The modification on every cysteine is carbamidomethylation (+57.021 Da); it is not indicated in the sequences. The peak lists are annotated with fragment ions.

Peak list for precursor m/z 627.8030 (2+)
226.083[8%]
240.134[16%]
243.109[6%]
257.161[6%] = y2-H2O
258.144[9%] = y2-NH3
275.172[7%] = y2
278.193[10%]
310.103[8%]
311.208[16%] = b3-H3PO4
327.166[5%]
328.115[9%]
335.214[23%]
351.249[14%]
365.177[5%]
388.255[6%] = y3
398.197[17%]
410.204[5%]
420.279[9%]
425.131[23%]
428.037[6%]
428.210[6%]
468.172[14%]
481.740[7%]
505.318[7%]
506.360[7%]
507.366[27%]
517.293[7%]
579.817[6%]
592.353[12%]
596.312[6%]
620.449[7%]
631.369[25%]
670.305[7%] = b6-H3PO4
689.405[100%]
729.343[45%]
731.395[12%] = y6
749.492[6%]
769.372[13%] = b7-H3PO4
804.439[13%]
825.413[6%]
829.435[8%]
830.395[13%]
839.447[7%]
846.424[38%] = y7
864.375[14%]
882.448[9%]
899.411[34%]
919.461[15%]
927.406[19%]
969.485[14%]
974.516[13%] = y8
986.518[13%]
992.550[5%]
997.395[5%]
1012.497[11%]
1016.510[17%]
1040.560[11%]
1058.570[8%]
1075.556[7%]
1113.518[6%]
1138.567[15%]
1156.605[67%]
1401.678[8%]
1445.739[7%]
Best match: S(+79.97)LKDEDVLQK
Posterior probability: 0.90
PTMs: phosphorylation on S1 | Molecular formula: C50H88N13O22P | Calculated monoisotopic mass: 1253.5904 Da | Precursor error: +0.8 ppm | Protein's organism: Homo sapiens | Precursor neutral mass: 1253.591 Da

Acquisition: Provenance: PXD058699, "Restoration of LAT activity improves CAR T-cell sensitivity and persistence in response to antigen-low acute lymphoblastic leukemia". Species of origin: Homo sapiens. Protease for the digest: trypsin. Spectra were acquired on Q Exactive HF-X. Multiply charged fragments may be listed at their singly charged m/z, since the data were charge-deconvoluted.